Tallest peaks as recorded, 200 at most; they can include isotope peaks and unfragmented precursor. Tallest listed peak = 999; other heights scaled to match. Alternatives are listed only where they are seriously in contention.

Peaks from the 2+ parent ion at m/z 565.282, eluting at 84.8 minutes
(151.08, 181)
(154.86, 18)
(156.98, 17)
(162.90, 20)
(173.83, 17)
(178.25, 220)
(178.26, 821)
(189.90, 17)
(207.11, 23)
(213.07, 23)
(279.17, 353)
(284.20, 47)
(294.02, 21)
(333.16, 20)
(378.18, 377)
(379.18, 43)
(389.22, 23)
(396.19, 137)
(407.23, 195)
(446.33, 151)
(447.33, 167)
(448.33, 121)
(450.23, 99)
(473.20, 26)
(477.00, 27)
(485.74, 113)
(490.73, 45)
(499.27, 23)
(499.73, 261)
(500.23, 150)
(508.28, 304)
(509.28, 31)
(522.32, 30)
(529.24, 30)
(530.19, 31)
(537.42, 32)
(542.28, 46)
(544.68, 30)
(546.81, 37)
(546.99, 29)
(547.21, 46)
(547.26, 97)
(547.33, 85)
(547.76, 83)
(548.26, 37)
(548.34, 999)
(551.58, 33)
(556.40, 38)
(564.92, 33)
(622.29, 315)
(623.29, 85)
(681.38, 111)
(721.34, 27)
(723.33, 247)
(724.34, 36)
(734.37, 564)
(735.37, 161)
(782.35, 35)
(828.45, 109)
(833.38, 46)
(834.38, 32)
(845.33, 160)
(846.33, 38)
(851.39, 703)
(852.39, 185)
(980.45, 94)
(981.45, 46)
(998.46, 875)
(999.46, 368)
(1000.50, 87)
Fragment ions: 279.17 y2, 407.23 y3, 508.28 y4, 734.37 y6, 396.19 b3, 622.29 b5, 723.33 b6, 851.39 b7, 998.46 b8, 389.22 y3-H2O, 378.18 b3-H2O, 833.38 b7-H2O, 980.45 b8-H2O, 379.18 b3-H2O iso1, 509.28 y4 iso1, 623.29 b5 iso1, 724.34 b6 iso1, 735.37 y6 iso1, 852.39 b7 iso1, 981.45 b8-H2O iso1, 999.46 b8 iso1
Hits:
- FTFPETQFI: very high, 99%
Formula: C56H76N10O15 | Calculated mass: 1128.5492 Da | Backbone bonds with an ion: 5 of 8 | Taxon: Homo sapiens | Stretches of unproven order: F1-F3, P4-E5

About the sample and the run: Organism: Homo sapiens. Experimental condition: material: brain tumor tissue; clinical group: medulloblastoma; extract: HLA class I immunoprecipitation (W6/32). No enzymatic digestion preceded the measurement of these peptides. Fragmentation by CID; spectra measured on Orbitrap Fusion Lumos.